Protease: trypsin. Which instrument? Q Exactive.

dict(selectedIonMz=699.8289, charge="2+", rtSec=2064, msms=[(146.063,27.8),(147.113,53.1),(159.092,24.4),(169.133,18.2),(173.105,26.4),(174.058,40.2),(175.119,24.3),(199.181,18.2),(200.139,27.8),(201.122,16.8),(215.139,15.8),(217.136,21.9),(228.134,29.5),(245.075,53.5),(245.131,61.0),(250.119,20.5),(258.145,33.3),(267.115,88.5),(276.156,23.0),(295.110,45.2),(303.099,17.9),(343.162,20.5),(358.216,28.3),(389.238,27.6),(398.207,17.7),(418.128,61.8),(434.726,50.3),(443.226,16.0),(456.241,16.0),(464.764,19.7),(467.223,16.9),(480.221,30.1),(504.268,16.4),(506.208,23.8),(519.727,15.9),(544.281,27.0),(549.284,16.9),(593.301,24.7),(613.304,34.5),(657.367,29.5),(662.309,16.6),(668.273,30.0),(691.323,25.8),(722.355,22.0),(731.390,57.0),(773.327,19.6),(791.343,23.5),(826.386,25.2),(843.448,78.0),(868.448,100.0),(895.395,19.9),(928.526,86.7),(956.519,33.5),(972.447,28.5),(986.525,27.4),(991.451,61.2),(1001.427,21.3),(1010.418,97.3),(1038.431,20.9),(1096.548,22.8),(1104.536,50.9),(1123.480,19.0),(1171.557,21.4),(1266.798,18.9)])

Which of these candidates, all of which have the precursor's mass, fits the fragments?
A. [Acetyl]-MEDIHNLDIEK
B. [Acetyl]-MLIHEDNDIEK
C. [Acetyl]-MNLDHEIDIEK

A, [Acetyl]-MEDIHNLDIEK.

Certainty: very strong, 99%
Marked peaks: 147.113 -> y1; 276.156 -> y2; 389.238 -> y3; 504.268 -> y4; 731.390 -> y6; 868.448 -> y7; 434.726 -> y7 2+; 1096.548 -> y9; 613.304 -> y10 2+; 174.058 -> b1; 303.099 -> b2; 418.128 -> b3; 668.273 -> b5; 895.395 -> b7; 1010.418 -> b8; 258.145 -> y2-H2O; 146.063 -> a1; 691.323 -> precursor-NH3 2+; 343.162 -> int. NLD; 456.241 -> int. NLDI; 480.221 -> int. DIHN